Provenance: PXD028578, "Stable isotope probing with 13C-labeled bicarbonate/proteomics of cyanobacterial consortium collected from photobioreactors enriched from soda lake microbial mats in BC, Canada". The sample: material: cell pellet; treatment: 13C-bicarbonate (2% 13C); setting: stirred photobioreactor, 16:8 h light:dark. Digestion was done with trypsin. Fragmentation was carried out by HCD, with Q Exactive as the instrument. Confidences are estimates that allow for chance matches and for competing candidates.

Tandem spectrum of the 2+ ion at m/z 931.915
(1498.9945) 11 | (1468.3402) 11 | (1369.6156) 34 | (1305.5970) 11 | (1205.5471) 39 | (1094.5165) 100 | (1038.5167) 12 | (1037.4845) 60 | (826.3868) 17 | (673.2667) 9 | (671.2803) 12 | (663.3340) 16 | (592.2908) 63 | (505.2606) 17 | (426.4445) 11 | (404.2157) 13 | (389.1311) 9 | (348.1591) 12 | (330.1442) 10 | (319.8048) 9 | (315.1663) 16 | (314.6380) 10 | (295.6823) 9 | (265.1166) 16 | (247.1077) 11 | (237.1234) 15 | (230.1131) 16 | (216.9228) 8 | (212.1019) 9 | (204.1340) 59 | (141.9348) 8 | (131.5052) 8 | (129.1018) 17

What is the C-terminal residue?
K, that is, lysine.

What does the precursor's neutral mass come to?
1861.815 Da, which is the difference m/z − 1.00728 multiplied by 2.

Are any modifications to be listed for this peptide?
Yes, record oxidation on M5.

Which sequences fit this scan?
YTTQM(+15.99)QGPNYASTAEGK
Estimated probability: 0.99

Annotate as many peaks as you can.
y1-H2O at 129.1018, y2 at 204.1340, int PN at 212.1019, int TQ at 230.1131, a2 at 237.1234, b2-H2O at 247.1077, b2 at 265.1166, y3-H2O at 315.1663, b3-H2O at 348.1591, y4 at 404.2157, y5 at 505.2606, y6 at 592.2908, y7 at 663.3340, y8 at 826.3868, y10 at 1037.4845, y11 at 1094.5165, y12-NH3 at 1205.5471, y13-CH4SO at 1305.5970, y13 at 1369.6156

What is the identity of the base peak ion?
That's y11 at m/z 1094.5165, in other words the last 11 residues (GPNYASTAEGK), charge 1+.